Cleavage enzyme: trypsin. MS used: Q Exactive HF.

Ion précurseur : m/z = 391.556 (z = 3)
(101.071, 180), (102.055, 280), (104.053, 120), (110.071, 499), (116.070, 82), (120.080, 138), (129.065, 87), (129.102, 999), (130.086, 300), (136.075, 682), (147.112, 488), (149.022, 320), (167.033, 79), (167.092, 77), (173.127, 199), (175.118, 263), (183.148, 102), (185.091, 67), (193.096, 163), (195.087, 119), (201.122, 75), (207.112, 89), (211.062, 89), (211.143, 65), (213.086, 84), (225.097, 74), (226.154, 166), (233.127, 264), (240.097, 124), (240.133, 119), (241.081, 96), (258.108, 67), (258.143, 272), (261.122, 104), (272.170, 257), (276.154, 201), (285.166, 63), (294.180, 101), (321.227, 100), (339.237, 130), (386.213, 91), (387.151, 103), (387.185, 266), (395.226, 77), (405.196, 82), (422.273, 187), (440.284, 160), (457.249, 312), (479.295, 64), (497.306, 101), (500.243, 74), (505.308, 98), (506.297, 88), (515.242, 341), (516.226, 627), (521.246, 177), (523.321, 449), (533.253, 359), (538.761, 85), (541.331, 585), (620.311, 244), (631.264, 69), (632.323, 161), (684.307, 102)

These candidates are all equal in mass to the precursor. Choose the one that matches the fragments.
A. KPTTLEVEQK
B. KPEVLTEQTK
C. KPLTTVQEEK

C fits best. Ion types: b and y; matched: 4 for A, 2 for B and 9 for C.

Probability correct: 99%
Marked peaks: y1 at 147.112, y2 at 276.154, y3 at 405.196, y4 at 533.253, y5 at 632.323, b2 at 226.154, b3 at 339.237, b4 at 440.284, b5 at 541.331, y1-H2O at 129.102, y1-NH3 at 130.086, y2-H2O at 258.143, y3-H2O at 387.185, y4-H2O at 515.242, y4-NH3 at 516.226, b3-H2O at 321.227, b4-H2O at 422.273, b5-H2O at 523.321, internal-QEE at 387.151, Q immonium at 101.071, E immonium at 102.055